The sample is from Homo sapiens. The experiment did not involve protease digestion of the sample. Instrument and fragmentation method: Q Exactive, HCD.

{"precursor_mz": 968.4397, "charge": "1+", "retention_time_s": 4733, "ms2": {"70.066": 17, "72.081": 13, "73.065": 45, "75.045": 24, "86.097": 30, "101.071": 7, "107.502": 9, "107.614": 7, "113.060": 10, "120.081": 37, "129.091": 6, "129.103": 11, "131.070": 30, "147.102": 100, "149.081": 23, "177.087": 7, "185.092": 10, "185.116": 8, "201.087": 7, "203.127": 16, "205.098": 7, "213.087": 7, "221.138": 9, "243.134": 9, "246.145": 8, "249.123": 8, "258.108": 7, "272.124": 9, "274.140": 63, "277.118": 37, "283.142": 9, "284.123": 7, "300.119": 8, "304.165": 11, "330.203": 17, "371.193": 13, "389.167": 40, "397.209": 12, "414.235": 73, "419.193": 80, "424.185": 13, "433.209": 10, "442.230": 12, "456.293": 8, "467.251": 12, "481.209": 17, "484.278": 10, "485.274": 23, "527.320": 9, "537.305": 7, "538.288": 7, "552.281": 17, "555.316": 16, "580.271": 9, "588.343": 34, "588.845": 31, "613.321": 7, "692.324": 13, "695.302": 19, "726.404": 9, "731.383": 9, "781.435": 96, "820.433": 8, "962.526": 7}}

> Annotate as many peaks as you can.
- 70.066: immonium P
- 72.081: immonium V
- 120.081: immonium F
- 177.087: y2+
- 249.123: a2+
- 272.124: internal-GVD
- 274.140: y3+
- 277.118: b2+
- 300.119: internal-DPS
- 304.165: internal-FGV
- 389.167: y4+
- 419.193: internal-FGVD
- 424.185: b3+
- 433.209: internal-EFGV
- 481.209: b4+
- 552.281: a5+
- 580.271: b5+
- 692.324: y7+
- 695.302: b6+

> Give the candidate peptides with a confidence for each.
1. FEFGVDPSA (99%)

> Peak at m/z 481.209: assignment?
At m/z 481.209: b4+, corresponding to the first 4 residues (FEFG), charge 1+.

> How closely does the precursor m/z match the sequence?
The error is +3.8 ppm relative to the theoretical m/z of 968.4360.

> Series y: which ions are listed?
y2, y3, y4 and y7.

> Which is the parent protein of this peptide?
Putative PIP5K1A and PSMD4-like protein (PIPSL, A2A3N6), residues 689 to 697; the same sequence is also encoded elsewhere (other genes: 1).